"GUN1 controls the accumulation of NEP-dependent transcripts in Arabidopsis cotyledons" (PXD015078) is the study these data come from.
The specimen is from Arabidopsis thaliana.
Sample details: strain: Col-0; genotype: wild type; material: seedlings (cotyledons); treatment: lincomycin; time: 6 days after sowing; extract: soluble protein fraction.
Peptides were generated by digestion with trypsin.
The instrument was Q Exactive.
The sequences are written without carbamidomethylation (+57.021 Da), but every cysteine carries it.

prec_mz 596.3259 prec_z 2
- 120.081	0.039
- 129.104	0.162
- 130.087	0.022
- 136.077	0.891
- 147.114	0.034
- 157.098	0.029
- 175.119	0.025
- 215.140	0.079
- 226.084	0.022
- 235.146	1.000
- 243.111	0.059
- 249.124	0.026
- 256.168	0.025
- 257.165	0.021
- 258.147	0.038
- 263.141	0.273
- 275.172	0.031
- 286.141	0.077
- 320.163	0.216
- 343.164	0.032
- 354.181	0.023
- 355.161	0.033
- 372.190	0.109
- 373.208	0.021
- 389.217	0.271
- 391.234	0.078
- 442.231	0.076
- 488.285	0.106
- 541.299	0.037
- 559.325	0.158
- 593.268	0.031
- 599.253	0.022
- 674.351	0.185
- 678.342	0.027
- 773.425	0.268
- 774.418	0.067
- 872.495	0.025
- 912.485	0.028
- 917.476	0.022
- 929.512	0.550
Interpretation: YVGVVDAVNQK
Probability correct: 0.99
Modifications: none | Formula: C53H86N14O17 | Theoretical neutral mass: 1190.6295 Da | Error: +6.5 ppm | Cleavages seen: 9 of 10 | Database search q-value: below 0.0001 | Neutral mass: 1190.637 Da
Ion assignments: 129.104: y1-18; 130.087: y1-17; 136.077: immonium Y; 147.114: y1; 157.098: VG internal; 235.146: a2; 243.111: NQ internal; 256.168: VGV internal; 257.165: y2-18; 258.147: y2-17; 263.141: b2; 275.172: y2; 286.141: VDA internal; 320.163: b3; 372.190: y3-17; 389.217: y3; 488.285: y4; 559.325: y5; 674.351: y6; 773.425: y7; 872.495: y8; 912.485: y9-17; 917.476: b9; 929.512: y9